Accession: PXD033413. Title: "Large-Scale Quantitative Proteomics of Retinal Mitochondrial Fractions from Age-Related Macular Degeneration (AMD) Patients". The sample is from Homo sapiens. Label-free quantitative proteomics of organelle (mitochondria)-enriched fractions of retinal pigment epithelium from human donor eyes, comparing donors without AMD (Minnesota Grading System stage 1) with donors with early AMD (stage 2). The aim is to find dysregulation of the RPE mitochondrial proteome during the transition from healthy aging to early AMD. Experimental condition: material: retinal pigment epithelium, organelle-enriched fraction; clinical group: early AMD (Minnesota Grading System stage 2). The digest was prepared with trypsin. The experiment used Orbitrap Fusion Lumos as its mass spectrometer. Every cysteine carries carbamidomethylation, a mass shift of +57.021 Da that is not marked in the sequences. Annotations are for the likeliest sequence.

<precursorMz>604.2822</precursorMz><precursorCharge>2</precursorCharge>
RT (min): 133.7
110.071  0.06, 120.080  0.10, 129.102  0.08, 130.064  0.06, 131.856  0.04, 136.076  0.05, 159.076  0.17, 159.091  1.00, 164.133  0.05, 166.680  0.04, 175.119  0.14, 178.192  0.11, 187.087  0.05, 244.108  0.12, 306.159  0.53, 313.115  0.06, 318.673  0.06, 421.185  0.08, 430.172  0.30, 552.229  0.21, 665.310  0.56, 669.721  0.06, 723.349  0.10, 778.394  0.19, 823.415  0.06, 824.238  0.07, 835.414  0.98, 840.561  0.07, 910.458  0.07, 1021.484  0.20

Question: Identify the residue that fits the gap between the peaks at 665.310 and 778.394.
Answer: Spacing 113.084 -> leucine or isoleucine (L/I), residue mass 113.084.

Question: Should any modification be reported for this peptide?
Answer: No reportable modification.

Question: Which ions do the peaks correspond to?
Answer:
a2: 159.076
immonium W: 159.091
y1: 175.119
internal WG: 244.108
y2: 306.159
y3: 421.185
b4: 430.172
y4: 552.229
y5: 665.310
y6: 778.394
y7: 835.414

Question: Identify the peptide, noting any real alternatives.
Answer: DAWGILMDMR 0.99

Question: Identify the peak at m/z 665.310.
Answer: At m/z 665.310: y5, corresponding to the last 5 residues (LMDMR), charge 1+.